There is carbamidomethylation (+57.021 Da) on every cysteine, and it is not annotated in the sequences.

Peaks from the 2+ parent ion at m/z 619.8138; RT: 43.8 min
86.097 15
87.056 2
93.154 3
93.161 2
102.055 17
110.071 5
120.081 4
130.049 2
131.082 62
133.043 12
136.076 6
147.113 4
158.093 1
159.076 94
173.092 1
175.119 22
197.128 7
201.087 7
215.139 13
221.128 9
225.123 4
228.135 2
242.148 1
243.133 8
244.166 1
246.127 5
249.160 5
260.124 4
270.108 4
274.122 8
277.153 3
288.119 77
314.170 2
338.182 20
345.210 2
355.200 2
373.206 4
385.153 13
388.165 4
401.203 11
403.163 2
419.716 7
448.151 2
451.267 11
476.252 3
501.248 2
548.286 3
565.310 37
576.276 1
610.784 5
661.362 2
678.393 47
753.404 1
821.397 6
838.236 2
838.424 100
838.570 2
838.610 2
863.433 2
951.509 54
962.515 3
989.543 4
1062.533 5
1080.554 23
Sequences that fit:
1. SAELCLNLYR: 0.99
Calculated mass: 1237.6125 Da; Precursor error: +0.4 ppm; Bond coverage: 8 of 9; From protein: Glucose-6-phosphate 1-dehydrogenase (PSYICH_LOCUS4146, A0A9P0CN54); Taxon: Psylliodes chrysocephalus; Observed mass: 1237.613 Da; Residues the ladder does not order: S1-A2
Explained peaks:
86.097 L/I immonium
87.056 N immonium
102.055 E immonium
131.082 a(2)
133.043 C(cam) immonium
136.076 Y immonium
158.093 y(1)-NH3
159.076 b(2)
173.092 internal-AE-CO
175.119 y(1)
201.087 internal-AE
215.139 internal-EL-CO
225.123 internal-EL-H2O
228.135 internal-LN
243.133 internal-EL
246.127 internal-LC-CO
249.160 internal-LY-CO
260.124 a(3)
270.108 b(3)-H2O
274.122 internal-LC
277.153 internal-LY
288.119 b(3)
314.170 internal-AEL
338.182 y(2)
373.206 a(4)
385.153 internal-ELC-H2O
388.165 internal-CLN
401.203 b(4)
403.163 internal-ELC
419.716 y(6)^2
451.267 y(3)
501.248 internal-LCLN
548.286 y(4)-NH3
565.310 y(4)
661.362 y(5)-NH3
678.393 y(5)
821.397 y(6)-NH3
838.424 y(6)
951.509 y(7)
1062.533 y(8)-H2O
1080.554 y(8)

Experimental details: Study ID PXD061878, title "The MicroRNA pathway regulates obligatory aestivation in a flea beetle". In terms of species, the sample is from Psylliodes chrysocephalus. Recorded for this sample: material: whole body, adult females (pool of 4). Proteins were proteolysed with trypsin. MS/MS on Q Exactive, fragmentation by HCD.